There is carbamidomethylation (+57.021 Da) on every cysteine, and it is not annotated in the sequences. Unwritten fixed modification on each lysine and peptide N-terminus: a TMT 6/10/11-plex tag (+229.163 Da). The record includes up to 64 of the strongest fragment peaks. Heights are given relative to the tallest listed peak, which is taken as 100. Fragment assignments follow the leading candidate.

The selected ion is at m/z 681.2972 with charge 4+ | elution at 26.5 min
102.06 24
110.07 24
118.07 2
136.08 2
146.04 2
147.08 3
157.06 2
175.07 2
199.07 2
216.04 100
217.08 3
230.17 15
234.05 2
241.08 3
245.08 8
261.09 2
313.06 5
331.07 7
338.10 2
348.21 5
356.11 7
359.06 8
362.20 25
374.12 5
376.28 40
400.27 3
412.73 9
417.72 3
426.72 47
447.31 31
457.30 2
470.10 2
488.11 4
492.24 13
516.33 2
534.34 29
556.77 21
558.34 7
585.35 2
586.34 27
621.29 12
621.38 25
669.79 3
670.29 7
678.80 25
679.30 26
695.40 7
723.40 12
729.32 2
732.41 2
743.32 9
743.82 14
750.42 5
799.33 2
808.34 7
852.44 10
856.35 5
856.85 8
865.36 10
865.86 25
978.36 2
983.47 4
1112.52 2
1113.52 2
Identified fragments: 102.06 = Imm-E, 110.07 = Imm-H, 136.08 = Imm-Y, 147.08 = internal-SS-CO, 157.06 = internal-SS-H2O, 175.07 = internal-SS, 199.07 = internal-ES-H2O, 216.04 = Imm-Y(ph), 217.08 = internal-ES, 230.17 = cleaved tag, 245.08 = internal-ED, 261.09 = internal-EM, 331.07 = internal-DY(ph)-CO, 356.11 = internal-EED-H2O, 359.06 = internal-DY(ph), 362.20 = b5^2, 374.12 = internal-EED, 376.28 = y1, 400.27 = b2, 417.72 = b6-H2O^2, 426.72 = b6^2, 447.31 = y2, 457.30 = b3, 470.10 = internal-EDY(ph)-H2O, 488.11 = internal-EDY(ph), 492.24 = b7^2, 516.33 = y3-H2O, 534.34 = y3, 556.77 = b8^2, 558.34 = a4, 586.34 = b4, 621.29 = b9^2, 621.38 = y4, 669.79 = b10-H2O^2, 678.80 = b10^2, 679.30 = b10^2 M+1, 695.40 = a5, 723.40 = b5, 732.41 = y5-H2O, 743.32 = b11^2, 743.82 = b11^2 M+1, 750.42 = y5, 852.44 = b6, 856.35 = b13-H2O^2, 856.85 = b13-H2O^2 M+1, 865.36 = b13^2, 983.47 = b7, 1112.52 = b8, 1113.52 = b8 M+1
Proposed peptide: GLGEHEMEEDEEDY(ph)ESSAK
Estimated confidence: high, 99%
Could also be: none close
Mods: phosphorylation on Y14
Chemical formula: C104[13C]8H171N24[15N]2O48PS
Mass error: +7.0 ppm
Matched intensity: 89%
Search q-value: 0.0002
From protein: Leucyl-cystinyl aminopeptidase (LNPEP, Q9UIQ6)
Measured neutral mass: 2721.160 Da
Order taken from the database: G1-L2, E12-D13

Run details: In terms of species, the sample is from Homo sapiens. The study examines tyrosine kinase signaling networks downstream of HER2 inhibition in HER2-positive breast cancer cells, using a HER2-targeting DARPin, to look for a common adaptive response program. Phosphotyrosine peptides were enriched and quantified label-free by LC-MS. Conditions of this sample: material: epithelial cells; health: HER2-positive breast cancer; extract: phosphotyrosine immunoprecipitation and IMAC phosphopeptide enrichment. Proteolytic enzyme: trypsin. Spectra were acquired by HCD fragmentation; the instrument was Q Exactive.